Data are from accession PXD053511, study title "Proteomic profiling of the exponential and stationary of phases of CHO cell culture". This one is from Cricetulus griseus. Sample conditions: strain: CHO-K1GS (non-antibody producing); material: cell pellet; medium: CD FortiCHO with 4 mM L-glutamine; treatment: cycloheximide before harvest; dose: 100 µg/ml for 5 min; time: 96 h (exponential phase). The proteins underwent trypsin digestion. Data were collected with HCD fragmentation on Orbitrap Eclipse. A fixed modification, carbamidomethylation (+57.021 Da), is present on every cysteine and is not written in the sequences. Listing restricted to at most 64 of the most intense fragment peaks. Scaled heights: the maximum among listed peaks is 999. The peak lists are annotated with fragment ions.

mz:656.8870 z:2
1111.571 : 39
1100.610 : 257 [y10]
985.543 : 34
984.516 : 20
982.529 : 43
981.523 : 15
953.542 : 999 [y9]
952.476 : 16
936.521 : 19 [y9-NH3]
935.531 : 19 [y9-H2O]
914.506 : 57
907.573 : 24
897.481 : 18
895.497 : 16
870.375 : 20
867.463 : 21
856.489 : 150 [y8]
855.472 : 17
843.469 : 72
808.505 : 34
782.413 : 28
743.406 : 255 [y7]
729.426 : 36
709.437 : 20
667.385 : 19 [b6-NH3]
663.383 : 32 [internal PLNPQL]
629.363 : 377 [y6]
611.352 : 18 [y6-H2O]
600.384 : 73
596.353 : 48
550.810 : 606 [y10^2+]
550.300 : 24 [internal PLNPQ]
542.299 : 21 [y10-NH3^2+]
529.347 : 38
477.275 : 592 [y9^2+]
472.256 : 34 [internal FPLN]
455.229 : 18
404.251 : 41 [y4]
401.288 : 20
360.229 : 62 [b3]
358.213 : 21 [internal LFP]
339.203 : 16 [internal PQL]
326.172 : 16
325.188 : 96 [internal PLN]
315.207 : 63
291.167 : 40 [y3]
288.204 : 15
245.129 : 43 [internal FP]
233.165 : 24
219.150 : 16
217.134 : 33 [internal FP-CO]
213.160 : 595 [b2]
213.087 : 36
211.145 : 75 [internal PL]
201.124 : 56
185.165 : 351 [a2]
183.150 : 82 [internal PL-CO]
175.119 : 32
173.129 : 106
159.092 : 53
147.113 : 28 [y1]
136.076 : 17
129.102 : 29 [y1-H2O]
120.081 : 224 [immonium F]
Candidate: VLFPLNPQLGSK (0.99)
Mods: none
Chemical formula: C62H101N15O16
Intensity explained: 82%
Protein: Complement component receptor 1-like protein (Cr1l, A0A9J7G080)
Location: 310-321
Species: Cricetulus griseus
Neutral mass: 1311.759 Da
Order taken from the database: V1-L2, P7-Q8, G10-S11